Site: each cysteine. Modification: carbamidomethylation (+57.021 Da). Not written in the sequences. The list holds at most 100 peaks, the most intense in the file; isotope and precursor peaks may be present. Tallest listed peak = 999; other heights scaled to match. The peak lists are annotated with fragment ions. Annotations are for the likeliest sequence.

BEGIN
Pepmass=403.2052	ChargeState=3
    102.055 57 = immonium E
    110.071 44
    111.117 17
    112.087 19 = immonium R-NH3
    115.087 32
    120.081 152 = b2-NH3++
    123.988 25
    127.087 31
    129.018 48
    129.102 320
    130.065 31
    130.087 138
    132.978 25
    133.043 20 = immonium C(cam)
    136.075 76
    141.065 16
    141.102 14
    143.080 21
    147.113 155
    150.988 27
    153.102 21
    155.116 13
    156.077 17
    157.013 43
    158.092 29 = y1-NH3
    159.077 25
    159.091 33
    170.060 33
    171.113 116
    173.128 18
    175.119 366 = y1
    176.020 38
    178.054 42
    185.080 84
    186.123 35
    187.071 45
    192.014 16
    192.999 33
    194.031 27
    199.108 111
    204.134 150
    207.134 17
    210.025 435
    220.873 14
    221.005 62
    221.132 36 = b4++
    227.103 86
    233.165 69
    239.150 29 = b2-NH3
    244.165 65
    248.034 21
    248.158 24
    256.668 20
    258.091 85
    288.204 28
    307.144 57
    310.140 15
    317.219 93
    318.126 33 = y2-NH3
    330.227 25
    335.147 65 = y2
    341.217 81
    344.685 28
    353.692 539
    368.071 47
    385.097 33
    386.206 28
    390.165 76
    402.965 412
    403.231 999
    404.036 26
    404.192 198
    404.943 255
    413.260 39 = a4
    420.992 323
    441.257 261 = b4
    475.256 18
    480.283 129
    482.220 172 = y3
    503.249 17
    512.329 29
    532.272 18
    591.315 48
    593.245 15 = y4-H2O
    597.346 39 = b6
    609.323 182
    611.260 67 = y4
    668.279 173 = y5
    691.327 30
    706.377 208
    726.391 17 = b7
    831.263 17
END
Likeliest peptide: VRGQVGEFCR, 99%
Modifications: only the fixed ones
Calculated monoisotopic mass: 1206.5928 Da
Precursor mass error: +0.8 ppm
Explained intensity: 19%
Bond coverage: 6 of 9
Residues the ladder does not order: V1-Q4

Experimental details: Protease for the digest: trypsin. Instrument | Orbitrap Fusion. Where isotope peaks gave a fragment's charge, it was converted to its singly charged m/z.